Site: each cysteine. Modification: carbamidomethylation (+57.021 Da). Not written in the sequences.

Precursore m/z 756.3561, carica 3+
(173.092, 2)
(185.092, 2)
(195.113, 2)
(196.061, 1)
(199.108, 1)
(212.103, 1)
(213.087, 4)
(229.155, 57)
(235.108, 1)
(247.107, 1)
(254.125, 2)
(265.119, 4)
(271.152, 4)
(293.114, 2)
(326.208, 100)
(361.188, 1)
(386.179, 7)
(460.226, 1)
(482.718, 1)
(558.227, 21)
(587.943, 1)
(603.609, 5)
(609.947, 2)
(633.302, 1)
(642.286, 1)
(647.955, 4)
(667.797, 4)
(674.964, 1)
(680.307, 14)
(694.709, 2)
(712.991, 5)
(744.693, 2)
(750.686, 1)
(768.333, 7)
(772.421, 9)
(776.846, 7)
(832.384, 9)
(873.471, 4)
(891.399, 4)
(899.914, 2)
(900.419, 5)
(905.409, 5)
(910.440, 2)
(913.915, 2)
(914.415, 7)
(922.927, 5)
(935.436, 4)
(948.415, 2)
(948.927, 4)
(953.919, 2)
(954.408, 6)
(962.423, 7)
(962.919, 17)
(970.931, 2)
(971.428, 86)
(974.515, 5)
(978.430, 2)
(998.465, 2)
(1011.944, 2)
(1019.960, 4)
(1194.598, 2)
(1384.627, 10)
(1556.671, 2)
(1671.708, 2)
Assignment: NRDGDSYRSPWSNKYDPPL (firm)
Monoisotopic mass: 2266.0403 Da | Precursor error: +2.7 ppm | Share of listed intensity explained: 70% | Neutral mass: 2266.046 Da | Order not fixed by the main ion series: N1-R2, G4-D5, S6-R8, S9-W11, S12-N13, P18-L19
Identified fragments:
(173.092, 2) [unknown]
(185.092, 2) [int SP]
(195.113, 2) [int PP]
(196.061, 1) [unknown]
(199.108, 1) [unknown]
(212.103, 1) [unknown]
(213.087, 4) [int DP]
(229.155, 57) [y2+]
(235.108, 1) [unknown]
(247.107, 1) [unknown]
(254.125, 2) [b2-NH3+]
(265.119, 4) [unknown]
(271.152, 4) [b2+]
(293.114, 2) [unknown]
(326.208, 100) [y3+]
(361.188, 1) [unknown]
(386.179, 7) [b3+]
(460.226, 1) [unknown]
(482.718, 1) [b8++]
(558.227, 21) [b5+]
(587.943, 1) [unknown]
(603.609, 5) [unknown]
(609.947, 2) [unknown]
(633.302, 1) [unknown]
(642.286, 1) [unknown]
(647.955, 4) [unknown]
(667.797, 4) [b11++]
(674.964, 1) [unknown]
(680.307, 14) [unknown]
(694.709, 2) [unknown]
(712.991, 5) [unknown]
(744.693, 2) [unknown]
(750.686, 1) [p-NH3+++]
(768.333, 7) [b13++]
(772.421, 9) [unknown]
(776.846, 7) [unknown]
(832.384, 9) [b14++]
(873.471, 4) [unknown]
(891.399, 4) [unknown]
(899.914, 2) [unknown]
(900.419, 5) [unknown]
(905.409, 5) [b15-NH3++]
(910.440, 2) [unknown]
(913.915, 2) [b15++]
(914.415, 7) [unknown]
(922.927, 5) [unknown]
(935.436, 4) [unknown]
(948.415, 2) [unknown]
(948.927, 4) [unknown]
(953.919, 2) [unknown]
(954.408, 6) [unknown]
(962.423, 7) [b16-H2O++]
(962.919, 17) [b16-NH3++]
(970.931, 2) [unknown]
(971.428, 86) [b16++]
(974.515, 5) [unknown]
(978.430, 2) [unknown]
(998.465, 2) [unknown]
(1011.944, 2) [unknown]
(1019.960, 4) [b17++]
(1194.598, 2) [unknown]
(1384.627, 10) [unknown]
(1556.671, 2) [unknown]
(1671.708, 2) [unknown]

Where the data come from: MHC-II (I-Ab) complexes were immunoprecipitated with Y-3P antibody, acid-eluted and cleaned by SCX and C18 solid-phase extraction. Bacterial pellets were lysed in SDC and digested with Lys-C/trypsin. Nano-LC C18 reversed phase with positive-mode HCD DDA on a Q Exactive. Keep in mind that nobody digested this sample with a protease before measuring it. Acquisition was done on Q Exactive.